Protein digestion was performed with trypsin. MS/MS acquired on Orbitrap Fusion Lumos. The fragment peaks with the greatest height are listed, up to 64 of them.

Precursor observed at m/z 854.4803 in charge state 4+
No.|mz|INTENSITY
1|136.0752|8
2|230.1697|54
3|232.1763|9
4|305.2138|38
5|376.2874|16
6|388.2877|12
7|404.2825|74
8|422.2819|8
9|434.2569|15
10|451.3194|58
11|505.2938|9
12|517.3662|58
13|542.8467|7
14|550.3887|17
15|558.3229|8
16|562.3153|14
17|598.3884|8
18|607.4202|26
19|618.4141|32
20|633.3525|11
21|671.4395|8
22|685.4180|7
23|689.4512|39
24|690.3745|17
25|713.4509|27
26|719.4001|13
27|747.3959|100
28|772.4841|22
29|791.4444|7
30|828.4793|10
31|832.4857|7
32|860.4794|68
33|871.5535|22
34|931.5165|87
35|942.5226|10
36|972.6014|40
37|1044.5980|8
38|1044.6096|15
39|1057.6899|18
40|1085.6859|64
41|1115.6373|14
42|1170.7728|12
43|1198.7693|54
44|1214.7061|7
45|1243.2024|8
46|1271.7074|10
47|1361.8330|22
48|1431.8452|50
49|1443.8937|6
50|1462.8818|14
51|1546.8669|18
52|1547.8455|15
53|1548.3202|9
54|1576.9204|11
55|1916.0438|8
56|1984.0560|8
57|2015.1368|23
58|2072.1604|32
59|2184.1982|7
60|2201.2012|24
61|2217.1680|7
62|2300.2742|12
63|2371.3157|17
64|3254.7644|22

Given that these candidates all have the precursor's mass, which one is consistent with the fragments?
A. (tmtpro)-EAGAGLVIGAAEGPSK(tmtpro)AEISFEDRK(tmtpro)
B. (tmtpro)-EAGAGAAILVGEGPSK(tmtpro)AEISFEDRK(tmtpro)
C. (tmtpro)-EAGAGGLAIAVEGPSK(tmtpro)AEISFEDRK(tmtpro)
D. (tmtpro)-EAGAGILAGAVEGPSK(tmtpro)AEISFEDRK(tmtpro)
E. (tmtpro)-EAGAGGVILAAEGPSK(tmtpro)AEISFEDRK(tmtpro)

The answer is (tmtpro)-EAGAGGLAIAVEGPSK(tmtpro)AEISFEDRK(tmtpro), option C.

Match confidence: secure
Annotated peaks:
* 747.3959 = b6+
* 931.5165 = b8+
* 860.4794 = b7+
* 451.3194 = y1+
* 305.2138 = intact tag
* 2072.1604 = y13+
* 607.4202 = y2+
* 2201.2012 = y14+
* 2015.1368 = y12+
* 690.3745 = b5+
* 2371.3157 = y16+
* 434.2569 = b1+
* 562.3153 = b3+
* 1115.6373 = b10+
* 719.4001 = a6+
* 2300.2742 = y15+
* 633.3525 = b4+
* 505.2938 = b2+
* 1044.5980 = b9+
* 1214.7061 = b11+
* 832.4857 = a7+